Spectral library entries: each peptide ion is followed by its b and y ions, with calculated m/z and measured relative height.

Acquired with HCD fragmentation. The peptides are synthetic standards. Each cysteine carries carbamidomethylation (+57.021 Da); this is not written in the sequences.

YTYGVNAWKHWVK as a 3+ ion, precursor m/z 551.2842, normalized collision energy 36
147.1128 100 y1
246.1812 42 y2
265.1183 77 b2
432.2605 51 y3
477.7690 6 y7++
534.7905 24 y8++
569.3195 95 y4
584.3247 13 y9++
612.8354 51 y10++
694.3671 50 y11++
697.4144 40 y5
744.8909 20 y12++
883.4937 57 y6
954.5308 36 y7
1068.5737 53 y8
1224.6637 24 y10

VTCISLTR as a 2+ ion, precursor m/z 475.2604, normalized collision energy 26
175.1190 4 y1
201.1234 31 b2
276.1666 5 y2
361.1540 10 b3
375.2024 31 y6++
389.2507 8 y3
425.7262 27 y7++
474.2381 1 b4
476.2827 75 y4
589.3668 55 y5
749.3975 100 y6
850.4451 26 y7

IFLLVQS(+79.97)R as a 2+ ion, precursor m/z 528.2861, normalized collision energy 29
175.1190 12 y1
261.1598 100 b2
374.2438 33 b3
569.2443 36 y4
682.3284 45 y5
795.4124 64 y6
942.4808 21 y7